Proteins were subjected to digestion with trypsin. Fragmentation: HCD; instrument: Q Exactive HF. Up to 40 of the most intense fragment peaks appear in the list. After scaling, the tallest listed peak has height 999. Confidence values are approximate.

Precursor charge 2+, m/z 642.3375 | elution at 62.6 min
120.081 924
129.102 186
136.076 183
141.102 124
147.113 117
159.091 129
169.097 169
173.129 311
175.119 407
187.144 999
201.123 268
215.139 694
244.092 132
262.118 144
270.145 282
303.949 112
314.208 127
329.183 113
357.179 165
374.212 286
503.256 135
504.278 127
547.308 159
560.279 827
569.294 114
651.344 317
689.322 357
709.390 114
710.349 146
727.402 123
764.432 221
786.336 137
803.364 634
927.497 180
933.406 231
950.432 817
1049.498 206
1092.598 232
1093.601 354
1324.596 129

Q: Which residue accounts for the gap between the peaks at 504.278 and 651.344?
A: For a gap of 147.066, the match is phenylalanine (F), with residue mass 147.068.

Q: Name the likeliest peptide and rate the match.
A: LDQYIFELSR (prob. 99%)

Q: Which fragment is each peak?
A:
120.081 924 imm F
129.102 186 ?
136.076 183 imm Y
141.102 124 ?
147.113 117 ?
159.091 129 ?
169.097 169 ?
173.129 311 ?
175.119 407 y1
187.144 999 ?
201.123 268 a2
215.139 694 ?
244.092 132 ?
262.118 144 ?
270.145 282 ?
303.949 112 ?
314.208 127 ?
329.183 113 a3
357.179 165 b3
374.212 286 ?
503.256 135 ?
504.278 127 y4
547.308 159 ?
560.279 827 ?
569.294 114 ?
651.344 317 y5
689.322 357 ?
709.390 114 ?
710.349 146 ?
727.402 123 ?
764.432 221 y6
786.336 137 ?
803.364 634 ?
927.497 180 y7
933.406 231 ?
950.432 817 ?
1049.498 206 ?
1092.598 232 ?
1093.601 354 ?
1324.596 129 ?

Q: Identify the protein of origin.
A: Vitamin D-binding protein (GC, Q3MHN5, Bos taurus), residues 342 to 351.

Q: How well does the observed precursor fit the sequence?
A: Since the calculated m/z is 642.3352, the error works out to +3.7 ppm.